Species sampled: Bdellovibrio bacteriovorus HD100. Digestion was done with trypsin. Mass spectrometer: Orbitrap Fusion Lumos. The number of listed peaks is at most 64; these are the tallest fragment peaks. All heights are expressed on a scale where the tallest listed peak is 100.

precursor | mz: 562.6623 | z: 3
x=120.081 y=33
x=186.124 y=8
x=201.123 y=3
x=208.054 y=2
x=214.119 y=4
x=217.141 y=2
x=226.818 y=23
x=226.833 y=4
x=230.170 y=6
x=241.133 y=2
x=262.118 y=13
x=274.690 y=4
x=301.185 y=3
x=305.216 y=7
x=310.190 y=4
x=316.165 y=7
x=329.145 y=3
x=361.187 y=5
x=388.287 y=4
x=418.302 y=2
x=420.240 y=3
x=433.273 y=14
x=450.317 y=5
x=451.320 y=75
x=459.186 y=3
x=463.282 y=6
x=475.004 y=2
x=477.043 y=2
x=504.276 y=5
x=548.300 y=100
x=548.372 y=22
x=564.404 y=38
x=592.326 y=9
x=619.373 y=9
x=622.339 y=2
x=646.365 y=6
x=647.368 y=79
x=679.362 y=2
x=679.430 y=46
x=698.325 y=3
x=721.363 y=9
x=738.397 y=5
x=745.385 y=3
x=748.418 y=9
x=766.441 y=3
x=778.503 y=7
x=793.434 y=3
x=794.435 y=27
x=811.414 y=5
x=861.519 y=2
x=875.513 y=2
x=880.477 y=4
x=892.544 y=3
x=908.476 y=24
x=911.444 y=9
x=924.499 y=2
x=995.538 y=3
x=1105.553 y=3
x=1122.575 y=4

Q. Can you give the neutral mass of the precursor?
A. 1684.965 Da. Working: subtract the proton mass 1.00728 from the m/z, then multiply by 3.

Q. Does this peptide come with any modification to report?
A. Yes, the following: a TMTpro tag on the N-terminus and a TMTpro tag on K9.

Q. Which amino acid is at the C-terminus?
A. The residue is lysine (K).

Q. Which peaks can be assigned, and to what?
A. {"y1": 451.320, "y2": 564.404, "y3": 679.430, "y4": 778.503, "y5": 892.544, "b1": 433.273, "b2": 548.300, "b3": 647.368, "b4": 794.435, "b5": 908.476, "b7": 1122.575, "y5-NH3": 875.513, "b7-NH3": 1105.553, "a3": 619.373, "a4": 766.441, "int. NV-CO": 186.124, "int. NV": 214.119, "int. FN": 262.118, "int. NVD": 329.145, "int. VFN": 361.187, "imm(F)": 120.081, "whole tag": 305.216}

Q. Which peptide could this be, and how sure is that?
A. (+304.21)-QDVFNVDLK(+304.21)
Reliability: 0.99

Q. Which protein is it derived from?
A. Two-component response regulator (Bd2402, Q6MKI8), residues 624 to 632.

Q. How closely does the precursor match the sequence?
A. The computed m/z is 562.6621; the error is therefore +0.3 ppm.

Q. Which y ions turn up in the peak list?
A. y1, y2, y3, y4 and y5.